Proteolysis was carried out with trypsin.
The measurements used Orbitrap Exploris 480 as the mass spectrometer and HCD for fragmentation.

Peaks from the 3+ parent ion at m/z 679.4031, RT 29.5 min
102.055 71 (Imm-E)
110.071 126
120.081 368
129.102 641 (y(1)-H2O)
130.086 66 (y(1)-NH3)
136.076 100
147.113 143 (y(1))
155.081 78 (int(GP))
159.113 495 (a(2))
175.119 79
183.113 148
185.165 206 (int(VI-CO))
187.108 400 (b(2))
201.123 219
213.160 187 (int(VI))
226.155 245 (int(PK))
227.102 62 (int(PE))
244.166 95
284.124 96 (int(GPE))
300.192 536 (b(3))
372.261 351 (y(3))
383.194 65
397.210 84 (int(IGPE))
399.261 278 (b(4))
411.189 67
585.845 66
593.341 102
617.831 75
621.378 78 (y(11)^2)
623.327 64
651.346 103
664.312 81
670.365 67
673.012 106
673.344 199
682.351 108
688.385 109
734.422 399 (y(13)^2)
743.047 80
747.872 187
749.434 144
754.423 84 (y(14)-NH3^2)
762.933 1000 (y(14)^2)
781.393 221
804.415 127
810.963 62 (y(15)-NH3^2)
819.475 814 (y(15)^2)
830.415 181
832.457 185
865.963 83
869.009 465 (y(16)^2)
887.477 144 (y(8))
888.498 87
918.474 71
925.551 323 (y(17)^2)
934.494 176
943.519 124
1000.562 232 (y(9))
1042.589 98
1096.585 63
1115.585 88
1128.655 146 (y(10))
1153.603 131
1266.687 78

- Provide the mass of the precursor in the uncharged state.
  (m/z − 1.00728) × 3 = 2035.187 Da.

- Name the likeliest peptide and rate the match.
  SVIVIGPELKLNQCGLPKK
ID confidence: near certain, 99%
Alternative assignments: none

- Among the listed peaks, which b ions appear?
  b2, b3 and b4.

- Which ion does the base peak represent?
  Peak at m/z 762.933, assigned y(14)^2: the last 14 residues (GPELKLNQCGLPKK), charge 2+.